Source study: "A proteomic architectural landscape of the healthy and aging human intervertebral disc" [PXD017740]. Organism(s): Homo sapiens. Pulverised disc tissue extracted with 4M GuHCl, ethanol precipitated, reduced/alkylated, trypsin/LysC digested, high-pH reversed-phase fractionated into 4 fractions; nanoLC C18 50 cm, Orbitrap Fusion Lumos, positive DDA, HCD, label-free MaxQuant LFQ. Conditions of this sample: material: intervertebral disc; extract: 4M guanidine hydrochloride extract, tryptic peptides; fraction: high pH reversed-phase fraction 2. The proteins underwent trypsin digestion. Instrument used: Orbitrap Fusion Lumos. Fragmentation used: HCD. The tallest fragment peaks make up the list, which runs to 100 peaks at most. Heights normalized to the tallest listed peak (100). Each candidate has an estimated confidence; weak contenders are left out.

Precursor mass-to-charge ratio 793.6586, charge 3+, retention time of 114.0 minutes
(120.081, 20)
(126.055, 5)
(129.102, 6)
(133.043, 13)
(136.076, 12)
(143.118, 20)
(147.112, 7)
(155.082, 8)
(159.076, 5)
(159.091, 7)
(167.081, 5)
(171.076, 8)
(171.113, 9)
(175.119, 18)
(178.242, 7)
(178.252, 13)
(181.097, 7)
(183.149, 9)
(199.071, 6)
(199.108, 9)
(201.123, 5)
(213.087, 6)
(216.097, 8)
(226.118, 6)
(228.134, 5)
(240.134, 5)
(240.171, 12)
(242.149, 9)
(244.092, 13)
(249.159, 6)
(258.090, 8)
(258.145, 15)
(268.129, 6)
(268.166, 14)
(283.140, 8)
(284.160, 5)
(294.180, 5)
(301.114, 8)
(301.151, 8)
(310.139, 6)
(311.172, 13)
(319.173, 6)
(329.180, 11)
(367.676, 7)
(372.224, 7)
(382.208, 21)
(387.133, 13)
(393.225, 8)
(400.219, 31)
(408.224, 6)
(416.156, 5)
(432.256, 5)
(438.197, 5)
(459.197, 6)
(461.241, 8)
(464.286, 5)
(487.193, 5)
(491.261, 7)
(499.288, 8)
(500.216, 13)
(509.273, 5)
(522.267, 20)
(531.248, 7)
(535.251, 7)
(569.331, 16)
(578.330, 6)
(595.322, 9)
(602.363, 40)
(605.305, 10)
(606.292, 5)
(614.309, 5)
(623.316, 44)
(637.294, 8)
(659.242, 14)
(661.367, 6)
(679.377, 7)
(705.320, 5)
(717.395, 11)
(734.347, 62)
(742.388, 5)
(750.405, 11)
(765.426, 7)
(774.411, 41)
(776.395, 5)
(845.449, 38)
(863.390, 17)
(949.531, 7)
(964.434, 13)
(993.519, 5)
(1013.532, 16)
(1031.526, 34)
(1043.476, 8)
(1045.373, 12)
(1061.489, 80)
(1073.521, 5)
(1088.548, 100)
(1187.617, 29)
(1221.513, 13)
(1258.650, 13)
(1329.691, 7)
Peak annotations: [(120.081, "immonium F"), (133.043, "immonium C(cam)"), (159.091, "immonium W"), (175.119, "y1"), (216.097, "a2"), (244.092, "b2"), (301.114, "b3"), (367.676, "y6++"), (387.133, "internal PC[+57.0215]E"), (393.225, "y3"), (416.156, "internal GWGD"), (459.197, "a4"), (487.193, "b4"), (500.216, "internal PC[+57.0215]EL"), (522.267, "y4"), (531.248, "y9++"), (637.294, "y5"), (659.242, "b6"), (734.347, "y6"), (863.390, "y7"), (964.434, "y8"), (1043.476, "y9-H2O"), (1045.373, "b9"), (1061.489, "y9"), (1221.513, "y10")]
Peptide: [+57.0215]-GEGWGDPC[+57.0215]ELC[+57.0215]PTEPDEAFR [0.70]